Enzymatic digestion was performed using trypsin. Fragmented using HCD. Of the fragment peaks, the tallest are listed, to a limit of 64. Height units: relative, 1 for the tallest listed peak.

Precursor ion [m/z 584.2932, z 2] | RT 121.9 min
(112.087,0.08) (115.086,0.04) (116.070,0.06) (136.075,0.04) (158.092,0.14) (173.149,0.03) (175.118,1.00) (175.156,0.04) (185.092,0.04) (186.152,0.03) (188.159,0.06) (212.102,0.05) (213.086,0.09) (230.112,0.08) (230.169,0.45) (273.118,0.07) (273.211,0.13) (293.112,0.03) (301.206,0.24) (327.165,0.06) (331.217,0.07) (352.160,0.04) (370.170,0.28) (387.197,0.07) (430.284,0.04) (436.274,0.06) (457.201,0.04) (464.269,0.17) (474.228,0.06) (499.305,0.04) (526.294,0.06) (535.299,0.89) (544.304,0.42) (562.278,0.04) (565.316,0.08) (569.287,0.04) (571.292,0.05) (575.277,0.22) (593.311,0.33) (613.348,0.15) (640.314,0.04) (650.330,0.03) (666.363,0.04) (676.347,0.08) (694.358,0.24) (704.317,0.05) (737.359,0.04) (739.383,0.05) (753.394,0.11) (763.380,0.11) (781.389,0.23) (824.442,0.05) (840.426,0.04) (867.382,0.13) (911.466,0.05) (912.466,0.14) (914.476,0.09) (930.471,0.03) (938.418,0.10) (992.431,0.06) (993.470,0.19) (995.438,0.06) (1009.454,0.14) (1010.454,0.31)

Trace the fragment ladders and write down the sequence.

The neutral mass is 1166.572 Da for the 2+ precursor at m/z 584.2932.

The y series is read from the C-terminus and starts from water plus a proton (19.018):
y1 175.118: +156.100 = R
y3 387.197: +212.079 = a gap consistent with D + P
y4 474.228: +87.031 = S
y5 575.277: +101.049 = T
y6 704.317: +129.040 = E
y7 867.382: +163.065 = Y
What remains between the final y ion and the whole peptide (MH+)? 300.20 = A with the terminal +229.16

Reading the b ions from the N-terminus, with a proton (1.007) as the start:
b1 301.206: +300.199 = A with the terminal +229.16
b2 464.269: +163.063 = Y
b3 593.311: +129.042 = E
b4 694.358: +101.047 = T
b5 781.389: +87.031 = S
b7 993.470: +212.081 = a gap consistent with D + P
End of the b ladder to MH+ - H2O: 156.10 = R

Reading, N- to C-terminus: (tmt)-AYETS[212.081]R (unresolved stretches are given as masses).

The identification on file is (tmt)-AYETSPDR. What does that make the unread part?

The gap of 212.081 is PD, calculated 212.080.
Its calculated mass is 1166.577 Da, and the precursor gives 1166.572.

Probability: 0.99
Peak annotations: 175.118: y1 | 387.197: y3 | 474.228: y4 | 575.277: y5 | 704.317: y6 | 867.382: y7 | 301.206: b1 | 464.269: b2 | 593.311: b3 | 694.358: b4 | 781.389: b5 | 993.470: b7 | 158.092: y1-NH3 | 273.118: y2-NH3 | 370.170: y3-NH3 | 457.201: y4-NH3 | 676.347: b4-H2O | 763.380: b5-H2O | 273.211: a1 | 436.274: a2 | 565.316: a3 | 666.363: a4 | 753.394: a5 | 185.092: internal SP | 213.086: internal PD | 293.112: internal YE | 112.087: imm(R-NH3) | 136.075: imm(Y) | 230.169: intact tag